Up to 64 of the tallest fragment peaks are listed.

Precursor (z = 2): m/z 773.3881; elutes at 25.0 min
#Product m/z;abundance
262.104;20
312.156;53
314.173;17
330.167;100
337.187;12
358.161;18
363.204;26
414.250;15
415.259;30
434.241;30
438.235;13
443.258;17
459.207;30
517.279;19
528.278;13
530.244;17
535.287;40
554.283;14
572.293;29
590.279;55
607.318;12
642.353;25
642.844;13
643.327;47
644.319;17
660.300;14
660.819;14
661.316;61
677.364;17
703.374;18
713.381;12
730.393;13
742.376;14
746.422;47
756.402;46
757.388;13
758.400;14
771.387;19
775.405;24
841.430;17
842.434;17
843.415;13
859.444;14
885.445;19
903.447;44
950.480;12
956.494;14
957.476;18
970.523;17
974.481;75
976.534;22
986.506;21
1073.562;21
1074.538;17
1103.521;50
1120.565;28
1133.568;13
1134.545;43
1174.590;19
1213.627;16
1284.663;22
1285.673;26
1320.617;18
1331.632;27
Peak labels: y2 at 262.104 | y5 at 590.279 | y6 at 661.316 | y8 at 903.447 | y9 at 974.481 | y10 at 1103.521 | y12 at 1331.632 | b3 at 330.167 | b5 at 572.293 | b6 at 643.327 | b9 at 956.494 | b11 at 1213.627 | b11^2 at 607.318 | b12 at 1284.663 | b12^2 at 642.844 | b3-H2O at 312.156 | b5-H2O at 554.283 | internal LEA at 314.173 | internal DLE at 358.161 | internal TDLE at 459.207 | b12+i at 1285.673
Leading candidate: LTDLEAELAKEAQD [confident]
Chemical formula: C65H108N16O27
Error: +3.0 ppm
Matched intensity: 46%
Bonds covered: 9 of 13
From protein: FHA domain-containing protein (HNV28_18740, A0A7Y4IKP2)
Location: 474-487
Protein's organism: Myxococcus xanthus

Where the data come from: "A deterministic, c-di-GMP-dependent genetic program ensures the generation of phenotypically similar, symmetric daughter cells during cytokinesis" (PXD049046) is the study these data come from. The sample was sourced from Myxococcus xanthus. Conditions of this sample: material: cells; treatment: biotin 100 µM and cephalexin 35 µg/ml; time: 4 h; medium: 1% CTT liquid medium; extract: streptavidin enrichment of biotinylated proteins, on-bead tryptic digest. Enzyme: trypsin. Tandem mass spectra were obtained on Orbitrap Exploris 480 by means of HCD fragmentation.